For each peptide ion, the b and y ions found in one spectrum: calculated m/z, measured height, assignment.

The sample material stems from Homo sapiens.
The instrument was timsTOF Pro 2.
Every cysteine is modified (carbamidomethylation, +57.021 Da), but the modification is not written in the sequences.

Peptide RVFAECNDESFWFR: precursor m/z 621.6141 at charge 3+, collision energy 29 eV
[322.187:80.0] y2,[403.245:75.3] b3
[474.282:41.2] b4,[496.716:25.9] b8++
[508.267:17.7] y3,[603.325:67.0] b5
[655.335:100.0] y4,[742.367:80.0] y5
[763.356:81.2] b6,[771.328:76.5] b12++
[871.410:15.3] y6,[877.398:68.2] b7
[986.437:15.3] y7,[992.425:43.5] b8
[1100.480:24.7] y8,[1121.468:44.7] b9
[1208.500:31.8] b10,[1260.510:15.3] y9
[1355.568:29.4] b11

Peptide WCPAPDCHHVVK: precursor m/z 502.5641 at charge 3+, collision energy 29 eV
[246.181:24.0] y2,[347.117:40.4] b2
[482.309:51.0] y4,[496.243:100.0] y8++
[531.761:28.9] y9++,[619.367:47.1] y5
[660.303:52.9] y11++,[779.398:10.6] y6
[894.425:47.1] y7,[991.478:23.1] y8

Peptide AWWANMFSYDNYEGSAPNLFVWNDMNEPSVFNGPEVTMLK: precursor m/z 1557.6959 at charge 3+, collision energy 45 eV
[492.285:42.9] y4,[591.353:73.2] y5
[629.283:60.7] b5,[709.871:41.1] y13++
[817.449:17.9] y7,[874.470:78.6] y8
[988.513:100.0] y9,[1104.509:50.0] y19++
[1135.582:19.6] y10,[1227.577:42.9] y21++
[1389.667:96.5] y24++,[1425.186:21.4] y25++
[1497.212:19.6] y27++,[1561.734:17.9] y28++

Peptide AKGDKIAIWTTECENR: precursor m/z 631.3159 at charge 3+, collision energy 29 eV
[289.162:29.1] y2,[289.621:23.0] y4++
[307.187:36.4] b6++,[354.142:17.0] y5++
[372.188:6.1] b4,[399.248:65.5] b8++
[404.666:64.3] y6++,[418.204:45.5] y3
[455.190:24.9] y7++,[492.287:58.8] b9++
[542.811:59.4] b10++,[548.230:13.9] y8++
[578.235:100.0] y4,[593.335:44.8] b11++
[604.772:17.6] y9++,[613.367:37.6] b6
[657.856:41.8] b12++,[684.404:50.9] b7
[707.278:84.2] y5,[797.488:36.4] b8
[808.325:33.3] y6,[846.904:6.1] y14++
[909.373:55.8] y7,[983.567:6.1] b9
[1084.615:13.3] b10,[1095.452:29.1] y8
[1185.663:6.7] b11,[1208.536:29.7] y9
[1279.574:6.1] y10,[1392.658:33.3] y11

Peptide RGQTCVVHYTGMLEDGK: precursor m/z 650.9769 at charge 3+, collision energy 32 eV
[204.134:6.6] y2,[302.137:18.5] b5++
[319.161:23.1] y3,[342.188:1.0] b3
[351.671:3.9] b6++,[401.205:14.1] b7++
[425.702:8.7] y8++,[443.236:9.3] b4
[448.204:23.2] y4,[469.735:100.0] b8++
[507.234:2.9] y9++,[551.267:29.1] b9++
[561.288:16.1] y5,[575.763:41.9] y10++
[601.790:49.6] b10++,[603.267:42.3] b5
[625.298:13.8] y11++,[630.301:50.4] b11++
[674.832:5.5] y12++,[692.328:9.9] y6
[695.821:35.3] b12++,[702.335:50.8] b6
[749.350:29.4] y7,[752.363:15.9] b13++
[801.404:91.2] b7,[805.371:2.3] y14++
[816.885:14.3] b14++,[850.398:44.2] y8
[869.400:7.6] y15++,[874.398:23.6] b15++
[897.911:6.1] y16++,[902.909:5.0] b16++
[938.463:11.5] b8,[1013.461:45.6] y9
[1101.526:1.1] b9,[1150.520:16.1] y10
[1202.573:3.5] b10,[1249.588:7.0] y11
[1259.595:6.9] b11,[1390.635:3.6] b12
[1503.719:4.5] b13

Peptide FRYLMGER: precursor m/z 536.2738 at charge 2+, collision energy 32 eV
[304.177:33.8] b2,[361.183:35.2] y3
[467.240:100.0] b3,[492.223:97.2] y4
[580.324:94.4] b4,[605.308:33.8] y5
[711.365:63.4] b5,[768.371:28.2] y6
[768.386:38.0] b6,[897.429:36.6] b7

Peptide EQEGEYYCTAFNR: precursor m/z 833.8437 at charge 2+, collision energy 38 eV
[258.108:19.8] b2,[289.162:20.4] y2
[387.151:11.4] b3,[436.230:46.1] y3
[444.173:13.8] b4,[507.267:55.5] y4
[573.215:23.8] b5,[608.315:71.0] y5
[736.278:15.2] b6,[768.346:52.1] y6
[899.342:7.8] b7,[931.409:100.0] y7
[1059.372:7.4] b8,[1094.472:62.7] y8
[1160.420:10.2] b9,[1223.515:4.2] y9
[1231.457:6.8] b10,[1280.536:57.9] y10
[1378.526:7.8] b11,[1409.579:18.0] y11

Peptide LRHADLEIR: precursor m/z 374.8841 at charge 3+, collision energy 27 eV
[270.192:45.7] b2,[288.203:75.5] y2
[297.161:43.7] b5++,[407.251:66.2] b3
[417.246:89.4] y3,[427.230:24.5] y7++
[478.288:23.8] b4,[530.330:100.0] y4
[593.315:65.6] b5,[645.357:75.5] y5
[706.399:15.2] b6,[716.394:43.0] y6

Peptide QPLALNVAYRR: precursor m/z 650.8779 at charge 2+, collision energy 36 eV
[331.220:85.5] y2,[339.203:30.4] b3
[523.324:100.0] b5,[778.432:33.3] y6
[891.516:17.4] y7,[962.553:15.9] y8

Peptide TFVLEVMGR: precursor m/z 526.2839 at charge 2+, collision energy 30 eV
[232.140:5.7] y2,[249.123:31.4] b2
[348.192:12.8] b3,[363.181:29.7] y3
[461.276:1.7] b4,[462.249:25.3] y4
[590.318:5.8] b5,[591.292:51.0] y5
[704.376:100.0] y6,[803.444:59.6] y7
[950.513:3.2] y8

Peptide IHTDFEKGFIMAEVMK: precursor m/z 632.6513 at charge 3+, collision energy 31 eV
[251.150:57.3] b2,[278.153:42.7] y2
[352.198:33.3] b3,[506.264:36.0] y4
[538.264:61.3] b9++,[577.301:89.4] y5
[577.309:74.7] y10++,[614.293:100.0] b5
[660.326:98.7] b11++,[695.845:54.7] b12++
[708.342:62.6] y6,[743.336:64.0] b6
[760.366:13.3] b13++,[821.426:74.7] y7
[823.402:14.7] y14++,[891.931:14.7] y15++
[928.452:61.3] b8,[968.494:58.6] y8
[1025.516:60.0] y9,[1075.521:16.0] b9
[1153.611:16.0] y10,[1188.605:13.3] b10